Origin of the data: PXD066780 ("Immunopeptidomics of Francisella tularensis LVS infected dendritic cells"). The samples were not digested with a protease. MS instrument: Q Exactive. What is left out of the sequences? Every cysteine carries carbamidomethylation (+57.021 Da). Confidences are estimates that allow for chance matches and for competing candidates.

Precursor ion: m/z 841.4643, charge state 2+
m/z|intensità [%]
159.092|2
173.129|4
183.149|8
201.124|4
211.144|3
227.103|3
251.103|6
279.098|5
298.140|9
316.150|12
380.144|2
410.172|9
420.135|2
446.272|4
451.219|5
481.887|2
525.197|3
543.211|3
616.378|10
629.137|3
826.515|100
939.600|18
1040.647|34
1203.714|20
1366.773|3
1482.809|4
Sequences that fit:
1. VTDYYTLPIGIRTVA	99%
Calculated monoisotopic mass: 1680.9087 Da; Mass error: +3.2 ppm; Matched intensity: 88%; Backbone bonds with an ion: 8 of 14; Protein match: Beta-glucuronidase (Gusb, P12265); Residues: 312-326; Measured neutral mass: 1680.914 Da; Stretches of unproven order: V1-T2, P8-I9, G10-I11, R12-A15
Peak labels:
446.272	y_4
616.378	y_6
826.515	y_8
939.600	y_9
1040.647	y_10
1203.714	y_11
1366.773	y_12
201.124	b_2
316.150	b_3
298.140	b_3-H2O
173.129	a_2
183.149	LP-CO internal
211.144	LP internal
251.103	DY-CO internal
279.098	DY internal
380.144	TDY internal
543.211	TDYY internal